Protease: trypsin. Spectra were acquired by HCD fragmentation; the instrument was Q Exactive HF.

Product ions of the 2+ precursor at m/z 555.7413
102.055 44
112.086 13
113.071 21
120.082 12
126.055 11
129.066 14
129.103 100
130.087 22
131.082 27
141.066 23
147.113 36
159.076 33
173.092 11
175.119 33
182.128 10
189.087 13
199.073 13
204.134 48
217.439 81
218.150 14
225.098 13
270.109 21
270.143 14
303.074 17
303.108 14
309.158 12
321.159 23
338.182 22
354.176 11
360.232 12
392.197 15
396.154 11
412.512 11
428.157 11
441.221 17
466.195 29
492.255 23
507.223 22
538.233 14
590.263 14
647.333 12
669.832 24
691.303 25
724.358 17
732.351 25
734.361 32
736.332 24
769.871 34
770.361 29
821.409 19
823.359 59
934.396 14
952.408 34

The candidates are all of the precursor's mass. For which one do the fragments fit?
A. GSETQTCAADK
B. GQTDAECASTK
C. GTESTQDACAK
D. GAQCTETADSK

C fits best.

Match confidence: 0.99
Ion assignments:
  147.11 y(1)
  218.15 y(2)
  321.16 y(3)
  392.20 y(4)
  507.22 y(5)
  736.33 y(7)
  823.36 y(8)
  952.41 y(9)
  159.08 b(2)
  129.10 y(1)-18
  130.09 y(1)-17
  934.40 y(9)-18
  141.07 b(2)-18
  270.11 b(3)-18
  131.08 a(2)
  102.06 imm. E